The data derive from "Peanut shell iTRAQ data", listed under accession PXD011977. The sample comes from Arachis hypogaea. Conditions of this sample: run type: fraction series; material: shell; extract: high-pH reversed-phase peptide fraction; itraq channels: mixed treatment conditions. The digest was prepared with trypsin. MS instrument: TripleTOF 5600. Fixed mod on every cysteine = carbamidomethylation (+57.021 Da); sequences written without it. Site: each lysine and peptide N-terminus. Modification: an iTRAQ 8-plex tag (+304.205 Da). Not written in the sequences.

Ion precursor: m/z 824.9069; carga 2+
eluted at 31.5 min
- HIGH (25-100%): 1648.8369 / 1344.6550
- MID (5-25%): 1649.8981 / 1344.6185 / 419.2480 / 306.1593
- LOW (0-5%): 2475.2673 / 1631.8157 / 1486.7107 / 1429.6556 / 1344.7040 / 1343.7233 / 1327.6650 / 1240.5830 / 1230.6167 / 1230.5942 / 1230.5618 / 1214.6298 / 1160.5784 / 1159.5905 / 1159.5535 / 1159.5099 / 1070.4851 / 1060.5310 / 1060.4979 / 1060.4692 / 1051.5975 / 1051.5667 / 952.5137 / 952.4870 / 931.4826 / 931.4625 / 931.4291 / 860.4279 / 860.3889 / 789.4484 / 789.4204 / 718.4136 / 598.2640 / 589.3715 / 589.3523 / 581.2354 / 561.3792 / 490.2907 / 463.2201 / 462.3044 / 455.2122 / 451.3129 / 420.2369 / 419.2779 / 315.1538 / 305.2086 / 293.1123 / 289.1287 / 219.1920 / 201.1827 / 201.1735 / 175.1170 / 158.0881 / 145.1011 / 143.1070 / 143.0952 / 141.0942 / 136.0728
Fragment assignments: immonium Y (136.0728); y1 (175.1170); y2-NH3 (289.1287); intact tag (305.2086); y2 (306.1593); b1 (419.2480); a2 (462.3044); internal VEAY (463.2201); b2 (490.2907); y4-NH3 (581.2354); b3 (589.3523); y4 (598.2640); b4 (718.4136); b5 (789.4484); y6 (860.3889); y7 (931.4291); b6 (952.5137); b7 (1051.5667); y8 (1060.4692); y9 (1159.5535); b8 (1214.6298); y10 (1230.5942)
Ranking:
1. NAVEAYVYEMR (prob. 99%)
Modified residues: only the fixed ones
Calculated monoisotopic mass: 1647.8233 Da
Intensity explained: 22%
Backbone bonds with an ion: 10 of 10
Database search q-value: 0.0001